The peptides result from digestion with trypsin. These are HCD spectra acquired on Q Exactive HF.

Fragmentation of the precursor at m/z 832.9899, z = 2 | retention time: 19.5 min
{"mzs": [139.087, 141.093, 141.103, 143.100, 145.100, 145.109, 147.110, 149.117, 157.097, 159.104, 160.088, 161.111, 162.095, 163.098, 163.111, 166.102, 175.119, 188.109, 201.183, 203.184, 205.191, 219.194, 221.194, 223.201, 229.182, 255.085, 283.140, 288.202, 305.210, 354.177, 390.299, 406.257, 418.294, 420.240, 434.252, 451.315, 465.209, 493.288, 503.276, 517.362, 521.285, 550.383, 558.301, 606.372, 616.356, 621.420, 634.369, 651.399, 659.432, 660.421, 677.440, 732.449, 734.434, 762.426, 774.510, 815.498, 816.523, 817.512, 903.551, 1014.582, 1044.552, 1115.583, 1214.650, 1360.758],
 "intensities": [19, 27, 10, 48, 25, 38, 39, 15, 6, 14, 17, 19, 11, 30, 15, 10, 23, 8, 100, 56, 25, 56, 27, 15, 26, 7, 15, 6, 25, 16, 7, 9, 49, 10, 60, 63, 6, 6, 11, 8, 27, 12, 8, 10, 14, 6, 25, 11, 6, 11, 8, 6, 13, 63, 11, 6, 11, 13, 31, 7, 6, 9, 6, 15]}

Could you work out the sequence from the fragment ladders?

In neutral form, the 2+ precursor at m/z 832.9899 has a mass of 1663.965 Da.

Take water plus a proton (19.018) as the start and read the y series from the C-terminus:
y1 451.315: +432.297 = K(+304.21)
y2 550.383: +99.068 = V
y3 621.420: +71.037 = A
y 903.551: +282.131 = a gap (residues unknown)
Step from the final y ion to the whole peptide (MH+): 761.42 = a gap (residues unknown)

Here is the b series, read from the N-terminus and starting from a proton (1.007):
b1 434.252: +433.245 = E with the terminal +304.21
b2 521.285: +87.033 = S
b3 634.369: +113.084 = L/I
b4 762.426: +128.057 = Q
b 1044.552: +282.126 = a gap (residues unknown)
b 1115.583: +71.031 = A
b 1214.650: +99.067 = V
Step from the final b ion to the whole peptide (MH+ - H2O): 432.31 = K(+304.21)

These singly charged ions give only part of the sequence: [+304.2054]-ESLQ(282.126 Da)AVK[+304.2054]. L stands for leucine or isoleucine, which have the same mass.

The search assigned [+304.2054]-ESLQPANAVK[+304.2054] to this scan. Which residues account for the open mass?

282.126 Da is PAN, whose residues add up to 282.133.
The peptide's calculated mass is 1663.972 Da.

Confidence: 99%
Fragment matches:
283.140	internal-PAN
305.210	intact tag
354.177	internal-PANA
406.257	a1
434.252	b1
451.315	y1
493.288	a2
503.276	b2-H2O
521.285	b2
550.383	y2
606.372	a3
616.356	b3-H2O
621.420	y3
634.369	b3
734.434	a4
762.426	b4
903.551	y6
1014.582	y7-NH3
1044.552	b7
1115.583	b8
1214.650	b9